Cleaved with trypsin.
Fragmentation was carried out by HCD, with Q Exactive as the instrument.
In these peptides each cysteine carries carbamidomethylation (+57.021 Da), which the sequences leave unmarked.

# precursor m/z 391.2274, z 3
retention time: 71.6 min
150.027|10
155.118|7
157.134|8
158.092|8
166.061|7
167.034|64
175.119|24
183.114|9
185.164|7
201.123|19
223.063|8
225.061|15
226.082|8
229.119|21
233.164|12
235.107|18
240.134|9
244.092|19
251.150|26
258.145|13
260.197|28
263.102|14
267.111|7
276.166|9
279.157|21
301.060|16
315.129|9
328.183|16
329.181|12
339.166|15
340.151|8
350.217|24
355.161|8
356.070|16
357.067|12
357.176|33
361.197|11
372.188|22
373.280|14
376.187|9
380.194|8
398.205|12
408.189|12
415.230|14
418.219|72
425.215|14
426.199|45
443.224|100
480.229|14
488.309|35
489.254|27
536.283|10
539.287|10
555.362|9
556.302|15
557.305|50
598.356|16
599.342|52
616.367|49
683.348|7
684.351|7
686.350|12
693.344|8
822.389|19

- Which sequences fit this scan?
  KENALQDLIK (prob. 0.99)

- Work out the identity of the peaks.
  b(2)-H2O+ = 240.134, b(2)+ = 258.145, y(2)+ = 260.197, ENA internal = 315.129, b(3)-NH3+ = 355.161, LQD internal = 357.176, b(3)+ = 372.188, y(3)+ = 373.280, a(4)+ = 415.230, b(4)-H2O+ = 425.215, b(4)-NH3+ = 426.199, b(4)+ = 443.224, y(4)+ = 488.309, b(5)-NH3+ = 539.287, y(5)-H2O+ = 598.356, y(5)-NH3+ = 599.342, y(5)+ = 616.367
Probable second peptide in the scan: VLHEGFAGWR, 3+, precursor 391.21. Ions: y(1)+ = 175.119, b(3)+ = 350.217, y(2)+ = 361.197, y(3)+ = 418.219, y(4)+ = 489.254, b(5)+ = 536.283, b(6)+ = 683.348, y(6)+ = 693.344, y(7)+ = 822.389